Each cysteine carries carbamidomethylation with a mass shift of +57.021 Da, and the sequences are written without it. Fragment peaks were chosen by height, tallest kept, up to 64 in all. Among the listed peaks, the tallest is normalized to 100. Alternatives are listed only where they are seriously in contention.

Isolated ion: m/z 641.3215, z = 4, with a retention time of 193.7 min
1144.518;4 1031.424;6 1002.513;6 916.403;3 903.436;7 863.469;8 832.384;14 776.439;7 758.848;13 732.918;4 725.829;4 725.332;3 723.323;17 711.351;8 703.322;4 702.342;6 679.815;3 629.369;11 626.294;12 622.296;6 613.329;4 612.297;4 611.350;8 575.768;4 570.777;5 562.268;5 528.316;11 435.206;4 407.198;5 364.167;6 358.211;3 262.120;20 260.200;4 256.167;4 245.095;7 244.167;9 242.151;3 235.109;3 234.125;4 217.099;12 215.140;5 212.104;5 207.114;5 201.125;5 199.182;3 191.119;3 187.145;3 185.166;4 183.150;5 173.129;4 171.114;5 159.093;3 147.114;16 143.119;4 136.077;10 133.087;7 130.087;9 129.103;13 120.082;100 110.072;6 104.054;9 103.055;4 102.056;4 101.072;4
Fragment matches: imm Q at 101.072 | imm M at 104.054 | imm H at 110.072 | imm F at 120.082 | y1-18 at 129.103 | y1-17 at 130.087 | y1 at 147.114 | imm W at 159.093 | a2 at 171.114 | int IT-28 at 187.145 | int FS-28 at 207.114 | int NP at 212.104 | int IT at 215.140 | int FS-18 at 217.099 | int FS at 235.109 | int QI at 242.151 | y2 at 244.167 | y3 at 358.211 | y5 at 528.316 | b10^2 at 562.268 | y6-18 at 611.350 | b11^2 at 626.294 | y6 at 629.369 | b13-18^2 at 702.342 | b13^2 at 711.351 | y7 at 776.439 | y8 at 863.469
Interpretation: TPGTWNHITDQIGMFSFTGLNPK (0.90)
Modifications: none | Elemental formula: C116H172N30O34S | From protein: Aspartate aminotransferase, cytoplasmic (GOT1, P17174) | Residues the ladder does not order: T1-D10, I12-G13, M14-F15, G19-L20

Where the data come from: This one is from Homo sapiens. Sample conditions: method: Q Exactive, LC-MS/MS. The sample was digested using trypsin. Fragment ions were generated by HCD.